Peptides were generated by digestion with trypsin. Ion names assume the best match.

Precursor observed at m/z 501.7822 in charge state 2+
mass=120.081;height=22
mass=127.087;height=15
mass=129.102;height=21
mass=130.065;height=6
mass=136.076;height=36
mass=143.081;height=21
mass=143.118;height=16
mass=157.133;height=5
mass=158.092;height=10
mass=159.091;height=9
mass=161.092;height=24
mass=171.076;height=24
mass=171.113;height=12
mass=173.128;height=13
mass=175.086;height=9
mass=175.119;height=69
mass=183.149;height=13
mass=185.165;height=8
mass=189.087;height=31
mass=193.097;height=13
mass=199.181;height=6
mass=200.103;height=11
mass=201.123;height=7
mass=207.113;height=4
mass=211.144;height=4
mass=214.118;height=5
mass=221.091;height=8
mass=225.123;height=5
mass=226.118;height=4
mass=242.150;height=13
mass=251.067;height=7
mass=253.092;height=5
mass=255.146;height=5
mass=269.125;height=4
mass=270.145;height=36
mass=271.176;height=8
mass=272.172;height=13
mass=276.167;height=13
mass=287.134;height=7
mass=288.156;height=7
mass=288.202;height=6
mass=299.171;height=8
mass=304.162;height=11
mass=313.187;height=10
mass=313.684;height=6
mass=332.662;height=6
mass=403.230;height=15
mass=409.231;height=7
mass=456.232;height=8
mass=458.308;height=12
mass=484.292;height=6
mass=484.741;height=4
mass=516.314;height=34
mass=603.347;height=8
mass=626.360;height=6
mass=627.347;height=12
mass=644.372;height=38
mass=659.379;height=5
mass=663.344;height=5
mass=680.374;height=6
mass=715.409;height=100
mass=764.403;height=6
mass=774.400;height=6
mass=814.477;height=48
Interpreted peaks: y1 +R = 175.119, y2 +E = 304.162, y3 +V = 403.230, y4 +L = 516.314, y5 +Q = 644.372, y6 +A = 715.409, y7 +V = 814.477, b2 +ST = 189.087, b3 +V = 288.156, y1-NH3 = 158.092, y2-NH3 = 287.134, y5-H2O = 626.360, y5-NH3 = 627.347, y5-H2O++ = 313.684, b2-H2O = 171.076, b3-H2O = 270.145, a2 = 161.092, int VA-CO = 143.118, int VA = 171.113, int TV-CO = 173.128, int AQ = 200.103, int TV = 201.123, int QL = 242.150, int VAQ = 299.171, int AQL = 313.187
Shortlist:
- STVAQLVER (confidence 99%)
Formula: C42H75N13O15
Theoretical neutral mass: 1001.5506 Da
Mass error: -0.7 ppm
Matched intensity: 62%
Cleavages seen: 7 of 8
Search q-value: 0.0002
Species: Salpingoeca rosetta
Stretches of unproven order: S1-T2